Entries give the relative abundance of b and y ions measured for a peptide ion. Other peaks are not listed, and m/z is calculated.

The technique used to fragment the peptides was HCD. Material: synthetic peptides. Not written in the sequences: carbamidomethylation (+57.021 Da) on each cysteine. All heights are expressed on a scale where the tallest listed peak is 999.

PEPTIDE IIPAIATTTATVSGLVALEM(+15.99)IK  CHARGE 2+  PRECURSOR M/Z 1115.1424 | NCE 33
407.232 (999) [y3]
1076.602 (736) [y10]
720.396 (564) [y6]
1276.718 (500) [y12]
395.265 (446) [b4]
1347.755 (412) [y13]
536.275 (406) [y4]
649.359 (378) [y5]
227.175 (353) [b2]
1448.803 (335) [y14]
989.570 (325) [y9]
1549.851 (317) [y15]
1175.670 (300) [y11]
1650.898 (288) [y16]
819.464 (220) [y7]
1721.935 (181) [y17]
147.113 (159) [y1]
508.349 (128) [b5]
324.228 (119) [b3]
260.197 (110) [y2]
579.386 (98) [b6]
932.549 (88) [y8]

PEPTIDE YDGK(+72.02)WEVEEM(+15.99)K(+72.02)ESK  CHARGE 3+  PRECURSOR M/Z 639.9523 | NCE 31
147.113 (999) [y1]
968.424 (668) [y7]
851.357 (599) [b6]
234.145 (572) [y2]
710.339 (532) [y5]
563.304 (532) [y4]
950.425 (498) [b7]
722.314 (475) [b5]
839.382 (474) [y6]
536.235 (382) [b4]
363.187 (303) [y3]
1067.493 (209) [y8]
279.098 (204) [b2]
420.194 (141) [y6(2+)]
361.661 (110) [b5(2+)]
534.250 (101) [y8(2+)]
355.673 (80) [y5(2+)]
778.335 (44) [b11(2+)]
820.380 (35) [y12(2+)]
598.771 (22) [y9(2+)]
1208.511 (19) [b9]
475.716 (18) [b7(2+)]
791.869 (13) [y11(2+)]
1382.614 (8) [y10]

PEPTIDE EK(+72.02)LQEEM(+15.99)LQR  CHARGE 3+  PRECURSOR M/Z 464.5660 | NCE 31
175.119 (999) [y1]
416.262 (888) [y3]
303.178 (667) [y2]
563.297 (444) [y4]
411.195 (353) [y6(2+)]
443.250 (313) [b3]
330.166 (270) [b2]
571.309 (121) [b4]
700.351 (103) [b5]
692.340 (86) [y5]
282.152 (72) [y4(2+)]
415.201 (66) [b6(2+)]
609.290 (61) [b9(2+)]
821.382 (60) [y6]
208.634 (45) [y3(2+)]
829.394 (24) [b6]
488.718 (20) [b7(2+)]
350.679 (12) [b5(2+)]
1089.513 (10) [b8]
976.429 (3) [b7]
531.766 (3) [y8(2+)]

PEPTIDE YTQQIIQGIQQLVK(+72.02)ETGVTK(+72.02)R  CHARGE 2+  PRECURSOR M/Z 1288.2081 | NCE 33
1700.954 (999) [y14]
1062.579 (967) [y8]
733.420 (827) [y6]
521.235 (799) [b4]
1161.647 (775) [y9]
1530.849 (684) [y12]
862.463 (650) [y7]
175.119 (528) [y1]
634.320 (528) [b5]
1829.013 (513) [y15]
1942.097 (492) [y16]
476.283 (457) [y3]
1402.790 (434) [y11]
632.373 (295) [y5]
1513.837 (291) [b13]
393.177 (254) [b3]
1274.731 (233) [y10]
932.484 (169) [b8]
1643.933 (159) [y13]
265.118 (144) [b2]